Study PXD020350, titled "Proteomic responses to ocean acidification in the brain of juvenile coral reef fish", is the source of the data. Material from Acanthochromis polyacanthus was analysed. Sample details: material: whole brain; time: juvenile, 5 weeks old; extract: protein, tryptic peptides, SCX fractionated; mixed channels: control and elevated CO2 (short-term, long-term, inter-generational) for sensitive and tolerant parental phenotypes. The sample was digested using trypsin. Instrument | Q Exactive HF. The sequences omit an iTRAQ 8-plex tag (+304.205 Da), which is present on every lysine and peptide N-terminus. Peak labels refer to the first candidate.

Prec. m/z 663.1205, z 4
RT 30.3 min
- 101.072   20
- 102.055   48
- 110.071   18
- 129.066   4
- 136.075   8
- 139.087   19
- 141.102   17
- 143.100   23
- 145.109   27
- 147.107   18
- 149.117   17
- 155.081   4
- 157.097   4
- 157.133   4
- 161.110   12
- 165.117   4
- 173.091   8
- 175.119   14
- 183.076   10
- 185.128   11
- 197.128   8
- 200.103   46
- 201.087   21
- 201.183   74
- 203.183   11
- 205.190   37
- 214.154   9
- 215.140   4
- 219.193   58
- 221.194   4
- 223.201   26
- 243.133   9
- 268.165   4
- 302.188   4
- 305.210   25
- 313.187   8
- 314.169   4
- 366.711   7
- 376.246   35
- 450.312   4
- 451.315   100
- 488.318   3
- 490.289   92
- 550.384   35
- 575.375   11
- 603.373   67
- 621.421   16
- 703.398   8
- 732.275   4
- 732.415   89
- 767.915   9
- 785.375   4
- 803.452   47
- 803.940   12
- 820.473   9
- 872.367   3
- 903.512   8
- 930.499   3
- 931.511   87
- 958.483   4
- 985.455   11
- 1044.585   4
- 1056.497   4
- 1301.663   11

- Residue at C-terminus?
  K, that is, lysine.

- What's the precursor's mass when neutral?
  2648.453 Da. Working: subtract the proton mass 1.00728 from the m/z, then multiply by 4.

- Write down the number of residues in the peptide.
  Number of residues: 19.

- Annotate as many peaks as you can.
  451.315: y1, 490.289: b2, 732.415: b4, 931.511: b6, 603.373: b3, 102.055: imm E, 803.452: b5, 200.103: int AQ, 376.246: b1, 550.384: y2, 305.210: whole tag, 201.087: int EA, 101.072: imm Q, 621.421: y3, 185.128: int IA, 575.375: a3, 183.076: int EA-H2O, 767.915: y11^2, 243.133: int LE, 703.398: y10^2, 173.091: int EA-CO, 313.187: int AQI, 903.512: a6, 157.133: int IA-CO, 958.483: b15^2, 215.140: int LE-CO, 1044.585: b7, 314.169: int LEA

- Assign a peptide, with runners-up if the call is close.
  {"ANLEAQIAEAEERGELAVK": "99%"}

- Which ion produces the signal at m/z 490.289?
  The signal at m/z 490.289 is annotated b2: the first 2 residues (AN), charge 1+.

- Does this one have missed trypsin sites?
  The missed-cleavage count is 1, with no cut after R13.